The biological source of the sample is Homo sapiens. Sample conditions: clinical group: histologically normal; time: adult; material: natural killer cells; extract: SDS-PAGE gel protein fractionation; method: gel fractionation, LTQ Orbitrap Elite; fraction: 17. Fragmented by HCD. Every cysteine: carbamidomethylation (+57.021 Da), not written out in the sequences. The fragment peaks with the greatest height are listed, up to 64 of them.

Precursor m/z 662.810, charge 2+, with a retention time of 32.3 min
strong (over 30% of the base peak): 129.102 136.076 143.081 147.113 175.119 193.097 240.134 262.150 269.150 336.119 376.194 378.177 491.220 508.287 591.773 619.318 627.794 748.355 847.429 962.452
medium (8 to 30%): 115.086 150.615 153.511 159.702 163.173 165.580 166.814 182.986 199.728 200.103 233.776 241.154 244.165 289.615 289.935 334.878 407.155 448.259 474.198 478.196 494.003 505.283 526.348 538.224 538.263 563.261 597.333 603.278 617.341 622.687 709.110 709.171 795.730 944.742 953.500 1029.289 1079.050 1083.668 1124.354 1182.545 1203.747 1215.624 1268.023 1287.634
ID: AAGYDVEKN[Deamidated]NSR
Chance of being right: 0.80
Runners-up: AAGYDVEKNN[Deamidated]SR (prob. 0.20)
Same sequence; the site is what is uncertain.
Peak labels under the best match:
Imm-Y	136.076
y2	262.150
y6	748.355
y4	491.220
y8	962.452
y3	376.194
y7	847.429
int(GYD)	336.119
b2	143.081
y1	175.119
y10^2	591.773
y5	619.318
y10	1182.545
b3	200.103
a2	115.086
b5	478.196
int(AGYD)	407.155
y9^2	563.261
y4-NH3	474.198